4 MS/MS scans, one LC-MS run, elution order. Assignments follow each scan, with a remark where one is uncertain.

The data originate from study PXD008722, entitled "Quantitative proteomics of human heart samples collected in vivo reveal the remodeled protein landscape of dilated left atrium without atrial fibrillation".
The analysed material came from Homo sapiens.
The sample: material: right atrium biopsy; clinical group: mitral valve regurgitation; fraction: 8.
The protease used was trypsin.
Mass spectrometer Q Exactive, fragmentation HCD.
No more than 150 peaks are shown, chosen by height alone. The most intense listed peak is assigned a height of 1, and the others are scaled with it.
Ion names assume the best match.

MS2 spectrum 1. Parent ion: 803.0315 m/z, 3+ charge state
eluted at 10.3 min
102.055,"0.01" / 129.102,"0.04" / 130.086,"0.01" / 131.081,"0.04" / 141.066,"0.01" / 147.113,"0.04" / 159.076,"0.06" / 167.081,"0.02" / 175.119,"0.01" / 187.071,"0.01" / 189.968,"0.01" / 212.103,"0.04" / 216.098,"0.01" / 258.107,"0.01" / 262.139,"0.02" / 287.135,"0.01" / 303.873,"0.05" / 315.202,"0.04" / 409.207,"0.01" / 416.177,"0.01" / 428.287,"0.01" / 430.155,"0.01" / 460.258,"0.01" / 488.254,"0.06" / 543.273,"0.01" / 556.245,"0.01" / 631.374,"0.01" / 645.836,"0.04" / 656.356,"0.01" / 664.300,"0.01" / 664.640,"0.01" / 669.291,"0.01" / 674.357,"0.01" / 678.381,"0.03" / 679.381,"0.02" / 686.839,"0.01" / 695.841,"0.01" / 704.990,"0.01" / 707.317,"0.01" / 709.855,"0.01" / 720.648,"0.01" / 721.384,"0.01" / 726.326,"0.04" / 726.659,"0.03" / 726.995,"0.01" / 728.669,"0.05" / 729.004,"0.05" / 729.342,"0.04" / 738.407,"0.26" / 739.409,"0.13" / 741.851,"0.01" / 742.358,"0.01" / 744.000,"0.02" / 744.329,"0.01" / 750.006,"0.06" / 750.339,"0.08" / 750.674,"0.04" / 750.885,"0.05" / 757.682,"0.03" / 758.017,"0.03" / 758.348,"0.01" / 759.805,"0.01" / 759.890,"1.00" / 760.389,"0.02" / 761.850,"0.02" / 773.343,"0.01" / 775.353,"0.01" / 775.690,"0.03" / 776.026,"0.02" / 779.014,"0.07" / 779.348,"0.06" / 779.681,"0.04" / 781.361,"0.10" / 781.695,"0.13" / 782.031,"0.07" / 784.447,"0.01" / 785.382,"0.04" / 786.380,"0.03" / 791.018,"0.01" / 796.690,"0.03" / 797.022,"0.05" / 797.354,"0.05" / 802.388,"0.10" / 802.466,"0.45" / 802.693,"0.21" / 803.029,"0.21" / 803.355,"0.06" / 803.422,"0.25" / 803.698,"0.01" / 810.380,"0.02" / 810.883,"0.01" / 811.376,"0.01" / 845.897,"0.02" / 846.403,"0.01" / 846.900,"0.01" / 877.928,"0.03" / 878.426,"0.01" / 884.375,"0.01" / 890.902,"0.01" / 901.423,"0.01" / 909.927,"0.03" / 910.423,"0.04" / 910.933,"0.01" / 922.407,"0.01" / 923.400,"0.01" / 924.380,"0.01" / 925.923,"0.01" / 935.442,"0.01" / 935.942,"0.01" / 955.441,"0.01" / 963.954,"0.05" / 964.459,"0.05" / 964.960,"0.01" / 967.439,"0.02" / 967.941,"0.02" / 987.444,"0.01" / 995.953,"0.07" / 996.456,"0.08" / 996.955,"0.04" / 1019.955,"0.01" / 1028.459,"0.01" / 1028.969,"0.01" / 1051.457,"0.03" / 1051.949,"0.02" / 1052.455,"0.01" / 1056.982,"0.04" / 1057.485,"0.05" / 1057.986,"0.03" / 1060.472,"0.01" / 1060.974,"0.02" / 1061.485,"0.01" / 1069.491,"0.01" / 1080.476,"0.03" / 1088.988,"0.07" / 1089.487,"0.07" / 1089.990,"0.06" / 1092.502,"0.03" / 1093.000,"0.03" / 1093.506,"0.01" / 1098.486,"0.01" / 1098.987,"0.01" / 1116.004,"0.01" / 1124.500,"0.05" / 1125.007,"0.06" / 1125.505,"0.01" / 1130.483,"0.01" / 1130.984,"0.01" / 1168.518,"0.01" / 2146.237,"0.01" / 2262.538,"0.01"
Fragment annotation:
mz,ion
102.055,Imm-E
129.102,y1-H2O
130.086,y1-NH3
131.081,a2
141.066,b2-H2O
147.113,y1
159.076,b2
212.103,b3-H2O
216.098,int. SAG
258.107,int. AGE
262.139,y2
287.135,b4
409.207,y3
416.177,b5
430.155,int. EGDQ
556.245,y4
669.291,b13++
709.855,y12-CH4SO++
726.326,y19+++
726.659,y19+++ iso1
726.995,y19+++ iso2
741.851,y12++
742.358,y12++ iso1
750.006,y20+++
750.339,y20+++ iso1
750.674,y20+++ iso2
761.850,b15++
779.014,y21+++
779.348,y21+++ iso1
779.681,y21+++ iso2
781.361,prec-CH4SO+++
781.695,prec-CH4SO+++ iso1
782.031,prec-CH4SO+++ iso2
796.690,prec-H2O+++
797.022,prec-NH3+++
797.354,prec-NH3+++ iso1
802.693,prec+++
803.029,prec+++ iso1
810.380,y13++
810.883,y13++ iso1
845.897,y14++
846.403,y14++ iso1
846.900,y14++ iso2
877.928,y15-CH4SO++
878.426,y15-CH4SO++ iso1
884.375,y7
909.927,y15++
910.423,y15++ iso1
924.380,b10
925.923,b18++
935.442,y16-CH4SO++
935.942,y16-CH4SO++ iso1
963.954,y17-CH4SO++
964.459,y17-CH4SO++ iso1
964.960,y17-CH4SO++ iso2
967.439,y16++
967.941,y16++ iso1
987.444,y17-NH3++
995.953,y17++
996.456,y17++ iso1
996.955,y17++ iso2
1051.457,y18-H2O++
1056.982,y19-CH4SO++
1057.485,y19-CH4SO++ iso1
1057.986,y19-CH4SO++ iso2
1060.472,y18++
1060.974,y18++ iso1
1069.491,y9
1080.476,b11
1088.988,y19++
1089.487,y19++ iso1
1089.990,y19++ iso2
1092.502,y20-CH4SO++
1093.000,y20-CH4SO++ iso1
1093.506,y20-CH4SO++ iso2
1124.500,y20++
1125.007,y20++ iso1
1125.505,y20++ iso2
1130.483,b21++
1130.984,b21++ iso1
Potential peptides: {"ASAGEGDQAHREQGKEQAM(ox)FDK selected as M+1": "almost certain, 99%"}
Protein's organism: Homo sapiens
Stretches of unproven order: E12-Q13, G14-K15, E16-A18

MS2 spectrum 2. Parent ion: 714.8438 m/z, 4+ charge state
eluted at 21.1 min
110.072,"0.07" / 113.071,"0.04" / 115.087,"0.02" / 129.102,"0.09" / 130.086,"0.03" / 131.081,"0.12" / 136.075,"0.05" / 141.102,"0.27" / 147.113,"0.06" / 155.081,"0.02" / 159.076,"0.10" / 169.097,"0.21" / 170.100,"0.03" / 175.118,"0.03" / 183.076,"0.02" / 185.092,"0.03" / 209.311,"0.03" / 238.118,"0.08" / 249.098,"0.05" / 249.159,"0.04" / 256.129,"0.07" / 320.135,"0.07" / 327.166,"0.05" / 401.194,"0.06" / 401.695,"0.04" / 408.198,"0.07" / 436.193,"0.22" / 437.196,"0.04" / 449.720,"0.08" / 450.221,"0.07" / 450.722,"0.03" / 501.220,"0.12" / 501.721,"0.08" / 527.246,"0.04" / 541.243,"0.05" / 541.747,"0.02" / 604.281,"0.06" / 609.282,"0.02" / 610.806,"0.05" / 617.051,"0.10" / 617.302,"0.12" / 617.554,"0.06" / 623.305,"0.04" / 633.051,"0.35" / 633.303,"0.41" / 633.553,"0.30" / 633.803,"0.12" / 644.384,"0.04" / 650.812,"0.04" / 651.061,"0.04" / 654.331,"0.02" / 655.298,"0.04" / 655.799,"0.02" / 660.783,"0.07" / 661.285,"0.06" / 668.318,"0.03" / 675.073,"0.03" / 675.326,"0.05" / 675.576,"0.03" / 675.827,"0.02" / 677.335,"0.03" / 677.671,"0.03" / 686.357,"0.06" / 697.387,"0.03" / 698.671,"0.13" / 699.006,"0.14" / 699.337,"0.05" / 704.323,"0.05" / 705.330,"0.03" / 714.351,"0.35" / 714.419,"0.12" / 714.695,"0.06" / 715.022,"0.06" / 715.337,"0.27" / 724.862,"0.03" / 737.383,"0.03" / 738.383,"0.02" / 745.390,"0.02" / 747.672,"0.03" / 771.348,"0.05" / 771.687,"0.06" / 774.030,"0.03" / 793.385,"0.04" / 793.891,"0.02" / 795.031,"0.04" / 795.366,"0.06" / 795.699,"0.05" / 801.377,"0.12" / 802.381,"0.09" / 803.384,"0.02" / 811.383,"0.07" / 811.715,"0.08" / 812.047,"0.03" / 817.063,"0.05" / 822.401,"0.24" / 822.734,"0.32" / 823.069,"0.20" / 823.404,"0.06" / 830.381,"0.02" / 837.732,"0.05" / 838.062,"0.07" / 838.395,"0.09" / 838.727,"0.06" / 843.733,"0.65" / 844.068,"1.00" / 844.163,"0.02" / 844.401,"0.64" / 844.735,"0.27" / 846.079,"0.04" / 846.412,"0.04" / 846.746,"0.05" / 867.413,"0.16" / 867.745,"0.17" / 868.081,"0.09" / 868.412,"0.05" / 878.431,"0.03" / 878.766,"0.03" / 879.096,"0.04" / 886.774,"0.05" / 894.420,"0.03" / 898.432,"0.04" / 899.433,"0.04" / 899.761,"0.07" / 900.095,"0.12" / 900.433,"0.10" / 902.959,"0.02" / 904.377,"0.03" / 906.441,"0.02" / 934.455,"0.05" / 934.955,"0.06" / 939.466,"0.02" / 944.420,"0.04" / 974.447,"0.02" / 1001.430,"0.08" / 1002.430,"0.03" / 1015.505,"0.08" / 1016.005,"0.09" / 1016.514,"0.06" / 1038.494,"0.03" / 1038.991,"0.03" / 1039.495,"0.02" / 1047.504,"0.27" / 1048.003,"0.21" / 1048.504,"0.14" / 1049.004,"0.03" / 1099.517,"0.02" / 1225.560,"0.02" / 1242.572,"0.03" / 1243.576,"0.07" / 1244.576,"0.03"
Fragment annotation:
mz,ion
110.072,Imm-H
129.102,y1-H2O
130.086,y1-NH3
131.081,a2
147.113,y1
159.076,b2
238.118,b3-H2O
256.129,b3
327.166,b4
436.193,int. PGSGH
437.196,int. PGSGH iso1
610.806,y11++
623.305,y18+++
644.384,y6
650.812,y26++++
651.061,y26++++ iso1
668.318,y12++
675.073,y27++++
675.326,y27++++ iso1
675.576,y27++++ iso2
675.827,y27++++ iso3
698.671,y20+++
699.006,y20+++ iso1
699.337,y20+++ iso2
704.323,b16++
724.862,y13++
793.385,y14++
793.891,y14++ iso1
811.383,y24+++
811.715,y24+++ iso1
812.047,y24+++ iso2
843.733,y25+++
844.068,y25+++ iso1
844.401,y25+++ iso2
844.735,y25+++ iso3
867.413,y26+++
867.745,y26+++ iso1
868.081,y26+++ iso2
868.412,y26+++ iso3
934.455,y18++
934.955,y18++ iso1
1015.505,y20-CH4SO++
1016.005,y20-CH4SO++ iso1
1016.514,y20-CH4SO++ iso2
1038.494,y20-H2O++
1038.991,y20-H2O++ iso1
1039.495,y20-H2O++ iso2
1047.504,y20++
1048.003,y20++ iso1
1048.504,y20++ iso2
1049.004,y20++ iso3
Potential peptides: {"ASPAPGSGHPEGPGAHLDM(ox)NSLDRAQAAK selected as M+1": "almost certain, 99%"}
Protein's organism: Homo sapiens
Stretches of unproven order: A1-S2, G6-H9, P10-E11, G12-A15, M19-D23, R24-A28

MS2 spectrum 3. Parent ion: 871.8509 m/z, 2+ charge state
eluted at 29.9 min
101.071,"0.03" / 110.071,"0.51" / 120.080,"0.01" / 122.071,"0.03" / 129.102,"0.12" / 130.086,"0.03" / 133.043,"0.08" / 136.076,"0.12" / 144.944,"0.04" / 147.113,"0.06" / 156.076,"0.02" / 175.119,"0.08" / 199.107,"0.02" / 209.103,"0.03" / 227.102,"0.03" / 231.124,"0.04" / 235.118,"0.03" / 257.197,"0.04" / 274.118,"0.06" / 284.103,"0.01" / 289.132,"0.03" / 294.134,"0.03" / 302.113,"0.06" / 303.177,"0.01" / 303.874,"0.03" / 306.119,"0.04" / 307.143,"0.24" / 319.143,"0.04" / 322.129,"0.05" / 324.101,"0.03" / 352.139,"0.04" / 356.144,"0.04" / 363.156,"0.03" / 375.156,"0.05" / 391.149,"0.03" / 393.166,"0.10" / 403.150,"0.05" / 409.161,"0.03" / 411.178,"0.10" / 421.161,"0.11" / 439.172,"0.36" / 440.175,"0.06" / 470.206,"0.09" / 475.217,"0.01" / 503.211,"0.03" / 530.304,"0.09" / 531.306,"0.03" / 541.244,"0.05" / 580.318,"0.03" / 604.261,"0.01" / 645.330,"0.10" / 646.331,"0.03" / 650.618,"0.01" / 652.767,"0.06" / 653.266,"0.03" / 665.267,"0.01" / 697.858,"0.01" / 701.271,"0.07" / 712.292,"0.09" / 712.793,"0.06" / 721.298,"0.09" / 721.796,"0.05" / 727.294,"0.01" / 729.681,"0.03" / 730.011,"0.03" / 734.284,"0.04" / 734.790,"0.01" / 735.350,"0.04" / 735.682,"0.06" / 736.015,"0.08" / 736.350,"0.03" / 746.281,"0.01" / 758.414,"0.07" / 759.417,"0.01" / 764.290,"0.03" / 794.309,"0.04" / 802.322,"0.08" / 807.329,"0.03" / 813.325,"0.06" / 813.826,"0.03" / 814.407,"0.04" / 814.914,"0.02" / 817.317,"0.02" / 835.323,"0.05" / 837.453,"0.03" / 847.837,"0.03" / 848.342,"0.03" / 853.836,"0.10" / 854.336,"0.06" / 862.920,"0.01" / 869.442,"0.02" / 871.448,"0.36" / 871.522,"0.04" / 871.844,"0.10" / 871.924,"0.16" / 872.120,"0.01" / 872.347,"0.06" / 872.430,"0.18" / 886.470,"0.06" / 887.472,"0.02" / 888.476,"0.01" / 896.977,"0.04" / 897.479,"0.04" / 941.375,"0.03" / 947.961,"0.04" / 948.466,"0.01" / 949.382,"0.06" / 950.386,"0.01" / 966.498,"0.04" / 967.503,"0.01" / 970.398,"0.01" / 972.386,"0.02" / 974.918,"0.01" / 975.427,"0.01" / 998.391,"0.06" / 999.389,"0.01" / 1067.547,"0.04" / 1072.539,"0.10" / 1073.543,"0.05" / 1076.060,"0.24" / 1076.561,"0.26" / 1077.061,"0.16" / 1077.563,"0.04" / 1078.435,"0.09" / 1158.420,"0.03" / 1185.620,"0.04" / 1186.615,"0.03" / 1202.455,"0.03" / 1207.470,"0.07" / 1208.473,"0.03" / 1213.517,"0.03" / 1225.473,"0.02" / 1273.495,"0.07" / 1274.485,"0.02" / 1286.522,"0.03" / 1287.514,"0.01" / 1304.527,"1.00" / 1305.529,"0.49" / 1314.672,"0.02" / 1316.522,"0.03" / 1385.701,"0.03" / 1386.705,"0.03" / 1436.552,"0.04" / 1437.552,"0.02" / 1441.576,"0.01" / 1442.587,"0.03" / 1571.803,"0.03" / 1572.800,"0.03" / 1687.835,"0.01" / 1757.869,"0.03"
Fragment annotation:
mz,ion
110.071,Imm-H
120.080,Imm-F
129.102,y1-H2O
130.086,y1-NH3
133.043,Imm-C(cam)
136.076,Imm-Y
147.113,y1
199.107,int. PE-CO
227.102,int. PE
235.118,int. HP
274.118,a2
284.103,b2-H2O
289.132,y2-H2O
302.113,b2
307.143,y2
324.101,int. YC(cam)
356.144,int. PEE
411.178,a3
421.161,b3-H2O
439.172,b3
440.175,b3 iso1
470.206,y3
503.211,int. PEEF
541.244,y4
604.261,int. PEEFT
652.767,y10++
653.266,y10++ iso1
665.267,b5
701.271,y5
712.292,y11-H2O++
712.793,y11-H2O++ iso1
721.298,y11++
721.796,y11++ iso1
764.290,int. PEEFTC(cam)
794.309,b6
802.322,y6
871.844,prec++
872.347,prec++ iso1
941.375,b7
949.382,y7
950.386,y7 iso1
1078.435,y8
1202.455,b9
1207.470,y9
1208.473,y9 iso1
1273.495,b10
1286.522,y10-H2O
1287.514,y10-H2O iso1
1304.527,y10
1305.529,y10 iso1
1436.552,b11
1437.552,b11 iso1
1441.576,y11
Potential peptides: {"(fo)-SWHPEEFTC(cam)AYC(cam)K": "more likely than not, 75%", "S(fo)WHPEEFTC(cam)AYC(cam)K": "less likely, 5%"}
Too few site-determining ions to place the modification firmly.
Protein's organism: Homo sapiens

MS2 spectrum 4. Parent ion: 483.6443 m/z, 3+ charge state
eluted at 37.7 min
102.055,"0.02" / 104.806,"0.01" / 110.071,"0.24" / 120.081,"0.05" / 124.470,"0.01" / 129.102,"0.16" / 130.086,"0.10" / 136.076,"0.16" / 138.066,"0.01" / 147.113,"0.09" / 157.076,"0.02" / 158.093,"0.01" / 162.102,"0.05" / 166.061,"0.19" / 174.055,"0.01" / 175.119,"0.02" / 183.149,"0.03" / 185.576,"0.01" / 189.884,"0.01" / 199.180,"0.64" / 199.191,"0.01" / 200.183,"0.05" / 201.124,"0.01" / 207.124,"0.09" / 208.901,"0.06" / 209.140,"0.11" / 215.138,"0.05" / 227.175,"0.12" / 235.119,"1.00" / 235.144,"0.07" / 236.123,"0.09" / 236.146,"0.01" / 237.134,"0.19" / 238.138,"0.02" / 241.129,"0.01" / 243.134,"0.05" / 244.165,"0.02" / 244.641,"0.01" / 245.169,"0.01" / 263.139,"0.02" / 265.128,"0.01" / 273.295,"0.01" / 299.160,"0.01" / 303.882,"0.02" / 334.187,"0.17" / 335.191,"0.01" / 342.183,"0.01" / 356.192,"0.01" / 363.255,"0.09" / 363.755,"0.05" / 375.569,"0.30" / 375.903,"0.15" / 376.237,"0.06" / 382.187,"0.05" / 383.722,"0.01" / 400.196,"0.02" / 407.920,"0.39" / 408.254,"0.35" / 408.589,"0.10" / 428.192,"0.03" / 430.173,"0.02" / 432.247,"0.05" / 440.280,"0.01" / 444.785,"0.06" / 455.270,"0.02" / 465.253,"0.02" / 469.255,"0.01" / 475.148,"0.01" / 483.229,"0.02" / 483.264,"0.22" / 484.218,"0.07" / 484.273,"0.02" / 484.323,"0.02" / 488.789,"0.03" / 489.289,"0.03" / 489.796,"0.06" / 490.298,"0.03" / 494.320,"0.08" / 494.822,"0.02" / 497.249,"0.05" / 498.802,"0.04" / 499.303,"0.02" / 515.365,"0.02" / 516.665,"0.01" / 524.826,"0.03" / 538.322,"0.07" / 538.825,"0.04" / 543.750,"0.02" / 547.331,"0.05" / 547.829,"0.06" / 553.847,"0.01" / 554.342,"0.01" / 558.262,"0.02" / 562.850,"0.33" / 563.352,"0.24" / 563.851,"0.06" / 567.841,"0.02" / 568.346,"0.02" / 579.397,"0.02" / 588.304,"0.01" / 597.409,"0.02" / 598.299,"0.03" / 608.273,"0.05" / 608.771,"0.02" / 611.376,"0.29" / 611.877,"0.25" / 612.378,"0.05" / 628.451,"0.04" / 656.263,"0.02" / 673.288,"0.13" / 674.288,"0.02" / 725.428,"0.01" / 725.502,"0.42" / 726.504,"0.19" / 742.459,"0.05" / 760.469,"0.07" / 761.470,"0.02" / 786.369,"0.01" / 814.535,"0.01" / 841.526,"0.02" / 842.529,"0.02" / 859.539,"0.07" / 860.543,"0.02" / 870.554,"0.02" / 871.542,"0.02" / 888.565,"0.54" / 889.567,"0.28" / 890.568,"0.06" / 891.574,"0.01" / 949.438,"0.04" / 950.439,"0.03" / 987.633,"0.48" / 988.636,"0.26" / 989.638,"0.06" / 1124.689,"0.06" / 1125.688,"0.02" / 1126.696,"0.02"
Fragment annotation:
mz,ion
110.071,Imm-H
129.102,y1-H2O
130.086,y1-NH3
136.076,Imm-Y
147.113,y1
199.180,a2
200.183,a2 iso1
207.124,int. PH-CO
209.140,int. HV-CO
227.175,b2
235.119,int. PH
235.144,int. VY-CO
236.123,int. PH iso1
236.146,int. VY-CO iso1
237.134,int. HV
238.138,int. HV iso1
263.139,int. VY
334.187,int. PHV
335.191,int. PHV iso1
363.255,y6++
363.755,y6++ iso1
375.569,y9+++
375.903,y9+++ iso1
376.237,y9+++ iso2
400.196,int. HVY
407.920,y10+++
408.254,y10+++ iso1
408.589,y10+++ iso2
444.785,y7++
494.320,y8++
494.822,y8++ iso1
497.249,int. PHVY
515.365,y4
554.342,y9-NH3++
562.850,y9++
563.352,y9++ iso1
563.851,y9++ iso2
579.397,int. PIRLV
611.376,y10++
611.877,y10++ iso1
612.378,y10++ iso2
628.451,y5
725.502,y6
726.504,y6 iso1
871.542,y7-NH3
888.565,y7
889.567,y7 iso1
890.568,y7 iso2
891.574,y7 iso3
987.633,y8
988.636,y8 iso1
989.638,y8 iso2
1124.689,y9
1125.688,y9 iso1
1126.696,y9 iso2
Potential peptides: {"ILPHVYPIRLVK selected as M+1": "almost certain, 99%"}
Protein's organism: Homo sapiens
Stretches of unproven order: R9-V11